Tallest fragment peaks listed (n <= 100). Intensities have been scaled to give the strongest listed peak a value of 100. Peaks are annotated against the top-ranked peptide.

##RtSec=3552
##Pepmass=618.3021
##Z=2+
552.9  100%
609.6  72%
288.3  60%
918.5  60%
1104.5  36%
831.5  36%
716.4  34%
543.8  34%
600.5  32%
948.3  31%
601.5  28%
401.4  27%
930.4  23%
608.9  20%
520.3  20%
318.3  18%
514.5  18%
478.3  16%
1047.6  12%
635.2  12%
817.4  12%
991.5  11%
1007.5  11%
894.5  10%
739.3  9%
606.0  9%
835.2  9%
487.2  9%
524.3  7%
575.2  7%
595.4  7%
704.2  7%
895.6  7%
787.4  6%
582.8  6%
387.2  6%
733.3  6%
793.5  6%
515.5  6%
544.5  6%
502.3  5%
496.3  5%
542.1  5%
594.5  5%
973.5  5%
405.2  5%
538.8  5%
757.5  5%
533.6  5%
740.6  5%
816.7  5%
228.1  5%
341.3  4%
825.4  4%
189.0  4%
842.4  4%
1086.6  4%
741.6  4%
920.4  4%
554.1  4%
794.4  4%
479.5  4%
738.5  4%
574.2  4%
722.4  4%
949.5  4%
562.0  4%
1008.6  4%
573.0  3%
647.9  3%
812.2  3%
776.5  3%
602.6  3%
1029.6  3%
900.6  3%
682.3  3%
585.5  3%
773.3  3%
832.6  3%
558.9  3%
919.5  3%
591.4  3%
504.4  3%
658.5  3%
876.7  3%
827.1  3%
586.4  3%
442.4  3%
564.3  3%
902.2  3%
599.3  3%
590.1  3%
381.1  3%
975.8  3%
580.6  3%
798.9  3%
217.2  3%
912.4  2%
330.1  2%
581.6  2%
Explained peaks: {"189.0": "b2", "288.3": "y2", "318.3": "b3", "387.2": "b4-H2O", "401.4": "y3", "405.2": "b4", "502.3": "b5-H2O", "514.5": "y4", "515.5": "y4 iso1", "520.3": "b5", "552.9": "y10++ or b10++", "601.5": "y5", "602.6": "y5 iso1", "609.6": "prec-H2O++", "635.2": "b6", "704.2": "b7-H2O", "716.4": "y6", "722.4": "b7", "817.4": "b8-H2O", "831.5": "y7", "832.6": "y7 iso1", "900.6": "y8-H2O", "918.5": "y8", "919.5": "y8 iso1", "930.4": "b9-H2O", "1029.6": "y9-H2O", "1047.6": "y9", "1104.5": "y10 or b10"}
Peptide call: MGESDDSLIRL
Conf.: 99%
Next best: n/a
Mods: none | Elemental formula: C50H86N14O20S | Theoretical neutral mass: 1234.5864 Da | Matched intensity: 59% | Backbone bonds with an ion: 8 of 10 | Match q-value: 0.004 | Measured neutral mass: 1234.590 Da | Peptide ends: one end was not made by the enzyme | Order not shown by the fragments: M1-G2, R10-L11

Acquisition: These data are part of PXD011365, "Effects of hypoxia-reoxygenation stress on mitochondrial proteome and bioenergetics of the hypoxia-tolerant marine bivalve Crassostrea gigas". Organism of origin: Magallana gigas. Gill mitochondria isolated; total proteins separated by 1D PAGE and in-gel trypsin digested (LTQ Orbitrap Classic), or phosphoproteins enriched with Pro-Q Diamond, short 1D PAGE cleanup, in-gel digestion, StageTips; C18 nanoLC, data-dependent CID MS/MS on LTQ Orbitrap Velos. Experimental condition: material: gill mitochondria. Proteolysis: trypsin. Ion dissociation was performed by CID. Low-resolution MS/MS; allow 0.5 m/z on fragment masses.